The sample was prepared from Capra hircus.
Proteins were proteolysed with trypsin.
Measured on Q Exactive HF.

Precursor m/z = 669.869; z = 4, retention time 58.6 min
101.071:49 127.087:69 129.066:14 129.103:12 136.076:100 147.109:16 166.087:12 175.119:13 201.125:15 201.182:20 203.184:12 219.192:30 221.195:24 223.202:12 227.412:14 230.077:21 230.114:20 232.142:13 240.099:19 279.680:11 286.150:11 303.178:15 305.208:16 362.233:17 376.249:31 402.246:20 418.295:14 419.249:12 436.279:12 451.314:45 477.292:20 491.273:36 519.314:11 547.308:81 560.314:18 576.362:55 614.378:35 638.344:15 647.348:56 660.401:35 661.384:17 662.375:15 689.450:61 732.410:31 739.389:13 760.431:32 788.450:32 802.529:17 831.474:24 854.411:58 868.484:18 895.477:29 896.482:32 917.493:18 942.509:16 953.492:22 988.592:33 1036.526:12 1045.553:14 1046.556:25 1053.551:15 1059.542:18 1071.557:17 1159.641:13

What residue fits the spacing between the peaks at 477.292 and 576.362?
The observed gap, 99.070, agrees with the residue mass of valine (V), 99.068.

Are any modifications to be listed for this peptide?
Yes, it is modified: an iTRAQ 8-plex tag on the N-terminus and an iTRAQ 8-plex tag on K19.

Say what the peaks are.
136.076  Imm-Y
689.450  b4
576.362  b3
451.314  y1
614.378  y2
988.592  b7
376.249  b1
477.292  b2
802.529  b5
942.509  y5
305.208  cleaved tag

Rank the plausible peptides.
(itraq8)-ATVLLADINDFSAVNDVYK(itraq8), probability 0.99

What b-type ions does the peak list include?
b1, b2, b3, b4, b5 and b7.

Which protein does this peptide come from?
2-iminobutanoate/2-iminopropanoate deaminase (RIDA, P80601), residues 79 to 97; number of other genes with the same peptide: 2.

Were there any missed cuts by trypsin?
None were missed.